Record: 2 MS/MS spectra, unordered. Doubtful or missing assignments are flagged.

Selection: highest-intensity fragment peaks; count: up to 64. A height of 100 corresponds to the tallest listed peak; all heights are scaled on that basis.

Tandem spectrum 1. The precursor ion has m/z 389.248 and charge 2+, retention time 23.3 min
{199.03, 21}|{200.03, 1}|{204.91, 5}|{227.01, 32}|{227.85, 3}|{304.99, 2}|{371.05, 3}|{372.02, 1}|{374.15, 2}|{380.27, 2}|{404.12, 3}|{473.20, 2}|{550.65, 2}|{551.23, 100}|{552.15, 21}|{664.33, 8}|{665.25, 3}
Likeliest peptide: LLLSGFK
Reliability: 45%
Other contenders: something else (55%)
Fragment assignments: {"a2": 199.03, "b2": 227.01, "precursor-H2O++": 380.27, "y5": 551.23, "y5 13C": 552.15, "y6": 664.33, "y6 13C": 665.25}

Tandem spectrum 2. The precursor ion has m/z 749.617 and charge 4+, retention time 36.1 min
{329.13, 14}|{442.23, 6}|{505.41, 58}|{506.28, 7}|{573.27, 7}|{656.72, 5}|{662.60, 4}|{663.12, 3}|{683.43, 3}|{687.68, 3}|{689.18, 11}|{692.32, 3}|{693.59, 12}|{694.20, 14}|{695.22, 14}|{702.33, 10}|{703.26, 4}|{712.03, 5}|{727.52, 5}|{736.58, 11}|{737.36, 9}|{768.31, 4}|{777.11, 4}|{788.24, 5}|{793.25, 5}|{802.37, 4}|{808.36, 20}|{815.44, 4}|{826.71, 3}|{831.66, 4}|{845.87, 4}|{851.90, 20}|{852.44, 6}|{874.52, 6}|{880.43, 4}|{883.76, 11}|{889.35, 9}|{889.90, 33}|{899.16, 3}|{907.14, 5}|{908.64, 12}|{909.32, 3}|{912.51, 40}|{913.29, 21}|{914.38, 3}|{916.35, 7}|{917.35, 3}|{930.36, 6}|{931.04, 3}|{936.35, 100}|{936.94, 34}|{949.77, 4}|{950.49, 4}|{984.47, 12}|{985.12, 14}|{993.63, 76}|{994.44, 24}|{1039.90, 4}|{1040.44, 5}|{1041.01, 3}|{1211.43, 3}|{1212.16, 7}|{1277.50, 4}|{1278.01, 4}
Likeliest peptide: GMADQDGLKPTIDKPSEDSPPLEMLGPR with an M+1 precursor
Reliability: 25%
Other contenders: GMADQ(deam)DGLKPTIDKPSEDSPPLEMLGPR (25%); something else (50%)
The extra dalton could be deamidation or an isotope peak.
Fragment assignments (best match): {"y3": 329.13, "y4": 442.23, "y9++": 505.41, "y5": 573.27, "y6": 702.33, "y6 13C": 703.26, "b8": 788.24, "b23+++": 808.36, "y7": 815.44, "b24+++": 851.90, "b25+++": 889.90, "b26+++": 908.64, "y8": 912.51, "b9": 916.35, "b9 13C": 917.35, "y26+++": 936.35, "b19-H2O++": 984.47, "b19++": 993.63, "y19++": 1039.90}

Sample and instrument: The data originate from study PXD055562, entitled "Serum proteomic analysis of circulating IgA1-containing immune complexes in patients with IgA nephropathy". The sample analysed here came from Homo sapiens. The study asks which serum proteins travel with IgA1 in circulating immune complexes in IgA nephropathy. Serum IgA1 from patients and healthy controls was purified and separated by size exclusion chromatography into three molecular forms: immune complexes, polymeric IgA1 and monomeric IgA1. Each form was proteolytically digested and its proteome profiled by LC-MS. For digestion, trypsin was used. Analysis was carried out on LTQ Orbitrap Velos. The fragment scans are low resolution (about ±0.5 m/z).